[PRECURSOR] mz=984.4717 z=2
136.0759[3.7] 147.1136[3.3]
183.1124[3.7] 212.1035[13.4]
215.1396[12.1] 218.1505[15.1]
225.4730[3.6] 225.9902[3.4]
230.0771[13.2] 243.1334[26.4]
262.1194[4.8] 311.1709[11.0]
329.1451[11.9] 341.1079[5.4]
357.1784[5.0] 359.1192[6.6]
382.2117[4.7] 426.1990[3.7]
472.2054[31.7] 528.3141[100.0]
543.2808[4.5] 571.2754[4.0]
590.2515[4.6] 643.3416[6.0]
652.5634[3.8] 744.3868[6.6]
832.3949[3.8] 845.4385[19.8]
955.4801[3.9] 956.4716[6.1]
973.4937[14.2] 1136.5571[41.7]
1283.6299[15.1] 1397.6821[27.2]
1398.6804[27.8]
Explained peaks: 147.1136 y1, 218.1505 y2, 528.3141 y5, 643.3416 y6, 744.3868 y7, 845.4385 y8, 973.4937 y9, 1136.5571 y10, 1283.6299 y11, 1397.6821 y12, 243.1334 b2, 357.1784 b3, 472.2054 b4, 571.2754 b5, 832.3949 b7, 955.4801 y9-18, 956.4716 y9-17, 215.1396 a2, 543.2808 a5, 212.1035 internal PN, 230.0771 internal ND, 262.1194 internal NF, 311.1709 internal PNV, 329.1451 internal NDV, 341.1079 internal END-18, 359.1192 internal END, 382.2117 internal PNVA, 426.1990 internal DPNV, 136.0759 immonium Y, 1398.6804 y12 13C
Leading candidate: LENDVNFYQTTDPNVAK
P(correct): 99%
Elemental formula: C86H130N22O31
Theoretical neutral mass: 1966.9272 Da
Precursor mass error: +0.8 ppm
Explained intensity: 96%
Cleavages seen: 13 of 16
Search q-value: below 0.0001
Protein: protein disulfide-isomerase (LOC101261717, A0A3Q7H0A4)
Location: 223-239
Protein's organism: Solanum lycopersicum

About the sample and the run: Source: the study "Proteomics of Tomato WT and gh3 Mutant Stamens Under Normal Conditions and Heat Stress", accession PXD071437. The biological source of the sample is Solanum lycopersicum. The sample: strain: Micro-Tom; material: stamens from 10 mm floral buds. Protein digestion was performed with trypsin. The data come from Q Exactive.